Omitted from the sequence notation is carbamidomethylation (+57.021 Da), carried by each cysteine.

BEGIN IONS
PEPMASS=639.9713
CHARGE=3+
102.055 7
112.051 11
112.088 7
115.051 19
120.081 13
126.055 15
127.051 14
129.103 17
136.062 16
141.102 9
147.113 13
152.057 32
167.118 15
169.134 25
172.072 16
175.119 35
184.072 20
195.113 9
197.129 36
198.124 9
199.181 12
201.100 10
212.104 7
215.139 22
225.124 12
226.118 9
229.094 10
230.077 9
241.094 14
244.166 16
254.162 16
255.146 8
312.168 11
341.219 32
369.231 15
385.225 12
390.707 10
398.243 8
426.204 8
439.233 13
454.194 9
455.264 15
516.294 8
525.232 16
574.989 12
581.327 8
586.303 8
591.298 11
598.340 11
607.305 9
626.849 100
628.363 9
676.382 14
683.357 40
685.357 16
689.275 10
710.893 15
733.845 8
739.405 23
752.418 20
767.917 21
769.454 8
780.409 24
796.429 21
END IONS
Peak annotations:
  175.119 y1
  769.454 y6
  385.225 y6++
  598.340 y11++
  626.849 y12++
  676.382 y13++
  115.051 b2
  172.072 b3
  229.094 b4
  752.418 y6-NH3
  710.893 y14-H3PO4++
  739.405 y15-H3PO4++
  767.917 y16-H3PO4++
  796.429 y17-H3PO4++
  201.100 a4
  607.305 p-H3PO4+++
  439.233 PLNN internal
  112.088 immonium R-NH3
Likeliest peptide: GGGGGGGS(+79.97)VGGANALPLNNRR - 0.99
Monoisotopic mass: 1916.8966 Da; Protein match: ATP-dependent RNA helicase dbp2 (drh-1, Q7SBC6); Taxon: Neurospora crassa

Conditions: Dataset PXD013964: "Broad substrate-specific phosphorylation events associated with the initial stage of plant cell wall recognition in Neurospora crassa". Organism: Neurospora crassa. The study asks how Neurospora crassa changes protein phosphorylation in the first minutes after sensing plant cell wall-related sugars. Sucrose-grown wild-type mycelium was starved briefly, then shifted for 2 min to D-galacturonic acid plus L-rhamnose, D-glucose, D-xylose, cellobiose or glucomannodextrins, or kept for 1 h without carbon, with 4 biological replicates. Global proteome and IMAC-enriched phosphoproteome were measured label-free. Recorded for this sample: strain: FGSC 2489; genotype: wild type; medium: Vogel's salts, pre-grown on 2% sucrose; treatment: D-xylose; dose: 2 mM; time: 2 minute; extract: IMAC phosphopeptide enrichment. Cleavage enzyme: trypsin. Measured on Q Exactive.